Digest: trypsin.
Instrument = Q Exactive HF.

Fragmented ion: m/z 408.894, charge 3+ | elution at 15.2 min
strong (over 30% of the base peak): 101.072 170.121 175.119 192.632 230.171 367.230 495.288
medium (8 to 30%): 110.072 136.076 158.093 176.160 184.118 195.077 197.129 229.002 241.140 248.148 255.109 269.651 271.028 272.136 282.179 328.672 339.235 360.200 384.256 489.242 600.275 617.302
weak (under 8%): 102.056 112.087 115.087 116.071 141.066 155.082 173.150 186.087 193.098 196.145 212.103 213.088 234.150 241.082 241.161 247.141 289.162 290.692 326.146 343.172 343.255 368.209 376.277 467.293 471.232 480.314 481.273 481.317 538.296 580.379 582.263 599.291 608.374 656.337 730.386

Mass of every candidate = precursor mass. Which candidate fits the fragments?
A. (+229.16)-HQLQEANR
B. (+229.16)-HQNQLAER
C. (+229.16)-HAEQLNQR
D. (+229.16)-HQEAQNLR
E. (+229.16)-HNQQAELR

Selected: A, (+229.16)-HQLQEANR. Matched fragment ions of the b and y series: 11 for A, 6 for B, 3 for C, 6 for D and 5 for E.

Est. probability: 0.99
Ion assignments: 101.07 Q immonium | 102.06 E immonium | 110.07 H immonium | 112.09 R-NH3 immonium | 158.09 y1-NH3 | 175.12 y1 | 184.12 b1^2+ | 186.09 internal-AN | 230.17 tag ion | 248.15 b2^2+ | 272.14 y2-NH3 | 289.16 y2 | 339.24 a1 | 343.17 y3-NH3 | 360.20 y3 | 367.23 b1 | 467.29 a2 | 471.23 y4-H2O | 489.24 y4 | 495.29 b2 | 580.38 a3 | 599.29 y5-H2O | 600.28 y5-NH3 | 608.37 b3 | 617.30 y5 | 730.39 y6